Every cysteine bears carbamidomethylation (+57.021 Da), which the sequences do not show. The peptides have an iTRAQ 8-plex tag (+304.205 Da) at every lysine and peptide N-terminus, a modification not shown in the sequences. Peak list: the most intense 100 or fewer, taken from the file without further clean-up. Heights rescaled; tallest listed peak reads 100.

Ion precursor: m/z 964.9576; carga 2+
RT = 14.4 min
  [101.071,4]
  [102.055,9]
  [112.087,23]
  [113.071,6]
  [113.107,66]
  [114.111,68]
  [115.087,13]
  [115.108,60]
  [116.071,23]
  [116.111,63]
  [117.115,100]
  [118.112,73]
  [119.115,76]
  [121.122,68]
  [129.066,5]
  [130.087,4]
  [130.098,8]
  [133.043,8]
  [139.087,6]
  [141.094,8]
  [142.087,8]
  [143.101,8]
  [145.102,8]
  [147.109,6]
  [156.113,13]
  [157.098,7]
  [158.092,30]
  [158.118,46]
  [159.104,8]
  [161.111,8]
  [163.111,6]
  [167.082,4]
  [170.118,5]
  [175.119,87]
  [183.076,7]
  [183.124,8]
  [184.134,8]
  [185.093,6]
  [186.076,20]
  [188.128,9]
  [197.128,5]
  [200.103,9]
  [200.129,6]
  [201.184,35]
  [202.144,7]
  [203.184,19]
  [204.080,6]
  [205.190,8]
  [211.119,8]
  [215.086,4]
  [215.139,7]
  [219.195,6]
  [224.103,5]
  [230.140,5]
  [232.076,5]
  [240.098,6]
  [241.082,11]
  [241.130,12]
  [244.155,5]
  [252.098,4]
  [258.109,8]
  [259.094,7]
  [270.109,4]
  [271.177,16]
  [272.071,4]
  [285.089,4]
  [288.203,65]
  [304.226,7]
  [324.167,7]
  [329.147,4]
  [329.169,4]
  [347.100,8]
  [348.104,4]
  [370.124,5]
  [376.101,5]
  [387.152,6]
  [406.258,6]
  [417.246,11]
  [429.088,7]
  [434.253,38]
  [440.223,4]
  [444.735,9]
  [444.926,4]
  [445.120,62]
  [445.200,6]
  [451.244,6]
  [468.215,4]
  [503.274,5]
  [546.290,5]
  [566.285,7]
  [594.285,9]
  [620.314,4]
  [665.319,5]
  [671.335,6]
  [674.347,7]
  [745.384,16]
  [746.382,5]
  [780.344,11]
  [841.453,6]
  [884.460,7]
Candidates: {"ECADM[+15.9949]TRAQEELR": "firm"}
Formula: C69[13C]7H129N24[15N]O29S2
Precursor mass error: -1.5 ppm
Matched intensity: 62%
Fragment annotation: {"101.071": "Q immonium", "102.055": "E immonium", "112.087": "R-NH3 immonium", "113.107": "reporter ion", "114.111": "reporter ion", "115.108": "reporter ion", "116.111": "reporter ion", "117.115": "reporter ion", "118.112": "reporter ion", "119.115": "reporter ion", "121.122": "reporter ion", "133.043": "C(cam) immonium", "158.092": "y1-NH3", "175.119": "y1", "271.177": "y2-NH3", "288.203": "y2", "329.147": "int AQE", "347.100": "int CAD", "348.104": "int CAD isotope", "387.152": "int QEE", "406.258": "a1", "417.246": "y3", "434.253": "b1", "451.244": "y7^2+", "546.290": "y4", "566.285": "a2", "594.285": "b2", "665.319": "b3", "674.347": "y5", "745.384": "y6", "746.382": "y6 isotope", "780.344": "b4", "884.460": "y7-NH3"}

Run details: The sample material stems from Rattus rattus. Rat INS-1E insulinoma cells were treated with palmitate or thapsigargin over a time course (0, 4, 16, 24 h) in biological duplicate, each set labelled with iTRAQ 8-plex. The study maps the beta-cell proteome response to lipotoxicity and ER stress. Sample conditions: material: INS-1E insulinoma cells; strain: INS-1E. The digest was prepared with trypsin. MS/MS on LTQ Orbitrap Velos, fragmentation by HCD.